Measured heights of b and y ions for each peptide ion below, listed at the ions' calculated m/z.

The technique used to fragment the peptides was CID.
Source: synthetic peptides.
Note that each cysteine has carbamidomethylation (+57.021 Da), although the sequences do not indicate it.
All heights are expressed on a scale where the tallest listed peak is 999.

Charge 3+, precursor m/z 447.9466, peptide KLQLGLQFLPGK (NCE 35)
147.113	8	y_1
151.097	2	y_3²⁺
204.134	15	y_2
207.639	13	y_4²⁺
242.168	41	b_4²⁺
242.186	41	b_2
270.679	35	b_5²⁺
281.173	143	y_5²⁺
301.187	475	y_3
327.221	220	b_6²⁺
345.203	381	y_6²⁺
370.245	127	b_3
391.250	597	b_7²⁺
401.745	59	y_7²⁺
414.271	237	y_4
430.255	109	y_8²⁺
464.784	244	b_8²⁺
483.329	116	b_4
486.797	104	y_9²⁺
521.326	236	b_9²⁺
540.350	303	b_5
550.827	17	y_10²⁺
561.340	999	y_5
569.853	25	b_10²⁺
598.364	12	b_11²⁺
607.369	11	y_11²⁺
653.434	419	b_6
689.398	222	y_6
781.493	121	b_7
802.482	6	y_7
859.504	4	y_8
928.561	40	b_8
972.588	1	y_9
1041.646	2	b_9

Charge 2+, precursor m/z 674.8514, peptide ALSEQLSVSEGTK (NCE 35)
248.160	13	y_2
272.160	34	b_3
305.182	82	y_3
354.182	4	y_7²⁺
401.203	47	b_4
434.225	145	y_4
474.753	47	y_9²⁺
521.257	672	y_5
529.262	175	b_5
539.275	32	y_10²⁺
582.791	412	y_11²⁺
620.325	247	y_6
639.333	39	y_12²⁺
642.346	450	b_6
707.357	999	y_7
729.378	85	b_7
820.441	479	y_8
828.446	167	b_8
915.478	54	b_9
948.500	312	y_9
1044.521	40	b_10
1077.542	110	y_10
1101.542	20	b_11
1164.574	355	y_11
1202.590	62	b_12

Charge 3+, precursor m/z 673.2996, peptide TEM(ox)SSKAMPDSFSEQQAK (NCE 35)
218.150	27	y_2
231.098	68	b_2
302.158	5	y_5²⁺
345.674	31	y_6²⁺
346.208	44	y_3
376.168	12	b_7²⁺
378.133	18	b_3
419.209	50	y_7²⁺
441.688	59	b_8²⁺
462.725	33	y_8²⁺
465.165	15	b_4
474.267	97	y_4
490.215	31	b_9²⁺
520.238	12	y_9²⁺
547.728	103	b_10²⁺
552.197	32	b_5
568.765	999	y_10²⁺
591.244	184	b_11²⁺
603.310	211	y_5
634.285	59	y_11²⁺
664.779	404	b_12²⁺
669.803	2	y_12²⁺
680.292	18	b_6
690.342	523	y_6
708.294	73	b_13²⁺
733.851	35	y_13²⁺
751.329	101	b_7
772.816	45	b_14²⁺
777.367	71	y_14²⁺
820.883	288	y_15²⁺
836.845	93	b_15²⁺
837.410	164	y_7
882.370	549	b_8
894.401	832	y_16²⁺
900.874	101	b_16²⁺
924.442	108	y_8
936.393	160	b_17²⁺
958.922	22	y_17²⁺
979.422	2	b_9
1039.469	45	y_9
1094.449	67	b_10
1136.522	158	y_10
1181.481	27	b_11
1328.550	6	b_12
1338.599	3	y_12
1553.726	2	y_14

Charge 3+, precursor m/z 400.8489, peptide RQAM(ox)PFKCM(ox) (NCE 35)
143.087	1	b_2²⁺
166.053	23	y_1
178.606	25	b_3²⁺
227.593	4	y_3²⁺
252.123	999	b_4²⁺
285.167	55	b_2
300.650	20	b_5²⁺
326.084	16	y_2
349.654	600	y_5²⁺
356.204	572	b_3
374.184	60	b_6²⁺
423.171	51	y_6²⁺
438.231	7	b_7²⁺
454.179	150	y_3
458.690	16	y_7²⁺
503.239	314	b_4
518.247	56	b_8²⁺
522.719	1	y_8²⁺
600.292	2	b_5
601.247	42	y_4
698.300	875	y_5
747.361	5	b_6
845.335	1	y_6
875.456	1	b_7

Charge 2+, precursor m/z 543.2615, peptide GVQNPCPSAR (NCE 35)
157.097	14	b_2
175.119	27	y_1
246.156	26	y_2
285.156	156	b_3
295.639	2	y_5²⁺
333.188	21	y_3
344.166	95	y_6²⁺
399.199	331	b_4
401.187	20	y_7²⁺
430.241	352	y_4
465.217	685	y_8²⁺
496.251	52	b_5
514.751	8	y_9²⁺
590.271	74	y_5
656.282	141	b_6
687.324	999	y_6
753.335	10	b_7
801.367	487	y_7
840.367	13	b_8
911.404	37	b_9
929.426	33	y_8

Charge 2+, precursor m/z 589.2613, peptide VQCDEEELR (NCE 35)
175.119	14	y_1
228.134	202	b_2
288.203	53	y_2
338.169	1	y_5²⁺
388.165	80	b_3
395.682	1	y_6²⁺
417.246	56	y_3
475.698	70	y_7²⁺
503.192	29	b_4
539.727	197	y_8²⁺
546.288	70	y_4
632.234	17	b_5
675.331	69	y_5
761.277	18	b_6
790.358	189	y_6
890.320	25	b_7
950.388	999	y_7
1003.404	26	b_8
1078.447	5	y_8

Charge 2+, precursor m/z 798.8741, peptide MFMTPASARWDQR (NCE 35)
279.116	21	b_2
303.178	646	y_2
410.157	29	b_3
416.215	1	y_6²⁺
418.204	8	y_3
495.249	18	y_8²⁺
497.236	8	b_9²⁺
511.204	45	b_4
543.776	57	y_9²⁺
590.276	6	b_10²⁺
604.284	33	y_4
608.257	10	b_5
679.294	11	b_6
733.354	32	y_12²⁺
760.385	11	y_5
831.422	5	y_6
837.363	8	b_8
918.454	10	y_7
993.464	26	b_9
1086.544	38	y_9
1179.544	12	b_10
1187.592	13	y_10
1294.571	999	b_11
1318.632	1	y_11
1422.629	38	b_12

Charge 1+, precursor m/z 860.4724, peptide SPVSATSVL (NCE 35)
284.160	22	b_3
318.202	5	y_3
371.193	35	b_4
419.250	7	y_4
442.230	73	b_5
490.287	15	y_5
543.277	217	b_6
577.319	118	y_6
630.309	176	b_7
676.388	85	y_7
729.378	999	b_8
773.440	3	y_8